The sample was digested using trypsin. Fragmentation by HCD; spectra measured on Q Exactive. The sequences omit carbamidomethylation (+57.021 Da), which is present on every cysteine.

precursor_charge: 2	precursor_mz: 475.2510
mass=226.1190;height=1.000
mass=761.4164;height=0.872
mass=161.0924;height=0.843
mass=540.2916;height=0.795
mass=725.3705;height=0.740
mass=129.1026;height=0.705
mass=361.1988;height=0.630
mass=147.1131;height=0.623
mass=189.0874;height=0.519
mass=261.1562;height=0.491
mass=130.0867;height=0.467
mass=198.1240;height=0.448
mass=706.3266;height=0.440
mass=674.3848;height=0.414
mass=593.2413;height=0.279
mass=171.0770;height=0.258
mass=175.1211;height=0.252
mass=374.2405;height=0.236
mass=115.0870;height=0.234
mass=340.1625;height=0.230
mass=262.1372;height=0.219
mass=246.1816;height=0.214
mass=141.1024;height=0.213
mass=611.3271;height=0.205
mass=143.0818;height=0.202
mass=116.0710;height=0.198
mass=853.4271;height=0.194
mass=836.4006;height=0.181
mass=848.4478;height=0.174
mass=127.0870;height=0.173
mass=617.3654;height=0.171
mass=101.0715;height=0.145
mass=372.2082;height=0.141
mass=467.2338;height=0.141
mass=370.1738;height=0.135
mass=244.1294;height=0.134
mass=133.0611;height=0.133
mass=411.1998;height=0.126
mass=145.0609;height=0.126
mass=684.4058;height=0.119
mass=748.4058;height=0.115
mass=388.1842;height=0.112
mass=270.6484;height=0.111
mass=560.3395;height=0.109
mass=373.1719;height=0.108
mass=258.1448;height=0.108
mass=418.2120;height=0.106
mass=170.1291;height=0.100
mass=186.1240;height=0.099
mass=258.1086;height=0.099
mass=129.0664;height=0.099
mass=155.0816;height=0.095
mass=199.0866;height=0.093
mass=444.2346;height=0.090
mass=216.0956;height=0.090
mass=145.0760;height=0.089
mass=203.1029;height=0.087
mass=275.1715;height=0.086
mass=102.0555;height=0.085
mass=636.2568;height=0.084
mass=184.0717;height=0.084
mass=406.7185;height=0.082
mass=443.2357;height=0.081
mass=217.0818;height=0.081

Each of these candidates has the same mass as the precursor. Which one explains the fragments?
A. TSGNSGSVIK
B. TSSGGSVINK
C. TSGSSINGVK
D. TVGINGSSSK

The answer is B.

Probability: 0.99
Peak identities:
761.42 → y8
161.09 → a2
129.10 → y1-H2O
147.11 → y1
189.09 → b2
261.16 → y2
130.09 → y1-NH3
674.38 → y7
171.08 → b2-H2O
374.24 → y3
848.45 → y9
617.37 → y6
372.21 → y8-H2O++
244.13 → y2-NH3
560.34 → y5
258.11 → b3-H2O